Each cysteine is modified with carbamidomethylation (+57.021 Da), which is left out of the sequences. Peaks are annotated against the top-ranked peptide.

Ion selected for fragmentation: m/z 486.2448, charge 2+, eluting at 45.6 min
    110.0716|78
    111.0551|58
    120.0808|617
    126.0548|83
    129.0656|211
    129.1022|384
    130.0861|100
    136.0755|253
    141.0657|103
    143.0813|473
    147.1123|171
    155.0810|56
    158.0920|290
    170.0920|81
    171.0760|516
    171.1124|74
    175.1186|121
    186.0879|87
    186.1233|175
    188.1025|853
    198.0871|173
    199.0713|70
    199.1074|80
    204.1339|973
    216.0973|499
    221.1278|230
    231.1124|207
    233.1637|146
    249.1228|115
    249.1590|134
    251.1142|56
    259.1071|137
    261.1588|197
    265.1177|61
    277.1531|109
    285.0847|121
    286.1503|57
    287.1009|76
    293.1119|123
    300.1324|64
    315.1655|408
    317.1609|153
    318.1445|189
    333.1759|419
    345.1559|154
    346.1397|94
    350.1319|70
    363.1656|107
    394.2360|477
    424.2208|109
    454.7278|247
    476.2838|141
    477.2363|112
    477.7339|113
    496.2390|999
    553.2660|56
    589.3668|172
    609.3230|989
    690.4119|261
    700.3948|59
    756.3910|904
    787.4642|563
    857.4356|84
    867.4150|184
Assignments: 147.1123: y(1) +K, 204.1339: y(2) +G, 333.1759: y(3) +E, 496.2390: y(4) +Y, 609.3230: y(5) +L, 756.3910: y(6) +F, 857.4356: y(7) +T, 216.0973: b(2) +NT, 363.1656: b(3) +F, 129.1022: y(1)-H2O, 130.0861: y(1)-NH3, 186.1233: y(2)-H2O, 315.1655: y(3)-H2O, 198.0871: b(2)-H2O, 199.0713: b(2)-NH3, 345.1559: b(3)-H2O, 346.1397: b(3)-NH3, 188.1025: a(2), 477.2363: p-H2O²⁺, 477.7339: p-NH3²⁺, 221.1278: int(TF-CO), 231.1124: int(TF-H2O), 233.1637: int(FL-CO), 249.1228: int(TF), 249.1590: int(LY-CO), 261.1588: int(FL), 265.1177: int(YE-CO), 277.1531: int(LY), 293.1119: int(YE), 350.1319: int(YEG), 424.2208: int(FLY), 553.2660: int(FLYE), 120.0808: imm. F, 136.0755: imm. Y
Plausible peptides:
1. NTFLYEGK (high, 99%)
Modifications: none
Molecular formula: C45H66N10O14
Theoretical neutral mass: 970.4760 Da
Error: -1.0 ppm
Matched intensity: 66%
Backbone bonds with an ion: 7 of 7
Neutral mass: 970.475 Da
Stretches of unproven order: none
Likely also present: NAPTLTSIR (2+, m/z 486.78): 175.1186: y(1), 186.0879: b(2), 476.2838: y(4), 589.3668: y(5), 690.4119: y(6), 787.4642: y(7)

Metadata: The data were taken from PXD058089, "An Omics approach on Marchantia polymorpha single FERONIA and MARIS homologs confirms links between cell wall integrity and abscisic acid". Sample from Marchantia polymorpha. Recorded for this sample: run type: fraction series; material: thallus with rhizoids; pooled conditions: Tak-1, Tak-2, Mpfer-1, Mpmri-1; extract: strong cation exchange fractionation; fraction: SCX fraction 7. The peptides come from proteins digested with trypsin. Instrument: Q Exactive Plus; fragmentation: HCD.